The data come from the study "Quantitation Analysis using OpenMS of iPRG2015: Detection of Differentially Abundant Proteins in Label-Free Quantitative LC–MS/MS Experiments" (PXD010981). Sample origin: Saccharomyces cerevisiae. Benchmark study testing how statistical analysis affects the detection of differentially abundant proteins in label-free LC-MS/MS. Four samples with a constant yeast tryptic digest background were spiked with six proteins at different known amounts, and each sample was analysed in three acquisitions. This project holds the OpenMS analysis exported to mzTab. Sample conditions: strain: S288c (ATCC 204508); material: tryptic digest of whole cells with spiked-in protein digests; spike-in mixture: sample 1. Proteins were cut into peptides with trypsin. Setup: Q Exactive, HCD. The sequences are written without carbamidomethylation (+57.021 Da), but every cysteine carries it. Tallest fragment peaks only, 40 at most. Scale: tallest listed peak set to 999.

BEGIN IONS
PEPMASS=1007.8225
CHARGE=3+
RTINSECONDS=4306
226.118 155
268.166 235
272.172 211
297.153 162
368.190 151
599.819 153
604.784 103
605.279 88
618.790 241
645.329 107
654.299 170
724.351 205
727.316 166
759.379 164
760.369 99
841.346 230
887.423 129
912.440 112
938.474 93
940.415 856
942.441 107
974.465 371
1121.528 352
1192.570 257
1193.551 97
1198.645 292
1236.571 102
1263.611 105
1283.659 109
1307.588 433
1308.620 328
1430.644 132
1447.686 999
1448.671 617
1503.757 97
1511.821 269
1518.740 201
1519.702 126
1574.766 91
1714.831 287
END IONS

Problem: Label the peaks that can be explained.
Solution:
m/z 272.172: y2
m/z 645.329: y6
m/z 759.379: y7
m/z 887.423: y8
m/z 974.465: y9
m/z 1121.528: y10
m/z 1192.570: y11
m/z 1263.611: y12
m/z 1447.686: y14
m/z 724.351: y14++
m/z 1518.740: y15
m/z 1714.831: y17
m/z 727.316: b7
m/z 841.346: b8
m/z 940.415: b9
m/z 1236.571: b12
m/z 618.790: b12++
m/z 1307.588: b13
m/z 654.299: b13++
m/z 1503.757: b15
m/z 1574.766: b16
m/z 1430.644: y14-NH3
m/z 942.441: b20-NH3++
m/z 226.118: internal-PQ
m/z 268.166: internal-APV
m/z 297.153: internal-PQA
m/z 368.190: internal-PQAA

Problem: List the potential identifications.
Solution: {"DNFGGHVNVPQAAPVAPSAAFSQNSTNAPR": "99%"}

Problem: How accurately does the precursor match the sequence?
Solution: By calculation the m/z is 1007.8236, which means an error of -1.1 ppm.

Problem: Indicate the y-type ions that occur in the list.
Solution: y2, y6, y7, y8, y9, y10, y11, y12, y14, y15 and y17.

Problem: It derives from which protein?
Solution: Actin cytoskeleton-regulatory complex protein PAN1 (PAN1, P32521), residues 1189 to 1218.

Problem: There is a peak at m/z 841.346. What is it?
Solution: Identity of m/z 841.346: b8 - the first 8 residues (DNFGGHVN), charge 1+.